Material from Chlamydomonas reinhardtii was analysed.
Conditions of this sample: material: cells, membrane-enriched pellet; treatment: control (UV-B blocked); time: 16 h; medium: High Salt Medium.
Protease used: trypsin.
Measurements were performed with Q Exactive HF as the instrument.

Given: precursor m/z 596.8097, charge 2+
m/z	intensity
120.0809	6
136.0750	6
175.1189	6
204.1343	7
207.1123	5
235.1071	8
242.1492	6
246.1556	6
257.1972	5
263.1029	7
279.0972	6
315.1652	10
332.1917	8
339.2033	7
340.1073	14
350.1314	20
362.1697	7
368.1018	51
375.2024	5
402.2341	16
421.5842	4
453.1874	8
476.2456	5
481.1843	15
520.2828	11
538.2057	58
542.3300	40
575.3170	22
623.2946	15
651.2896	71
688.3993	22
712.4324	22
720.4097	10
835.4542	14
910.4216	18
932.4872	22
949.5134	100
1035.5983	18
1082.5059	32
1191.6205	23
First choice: C(pyrocam)SHLGLPIQGK (prob. 70%)
Neutral mass: 1191.605 Da
Explained peaks: 204.1343 = y2, 332.1917 = y3, 542.3300 = y5, 712.4324 = y7, 368.1018 = b3, 481.1843 = b4, 538.2057 = b5, 651.2896 = b6, 315.1652 = y3-NH3, 340.1073 = a3, 453.1874 = a4, 623.2946 = a6, 242.1492 = int IQ, 339.2033 = int PIQ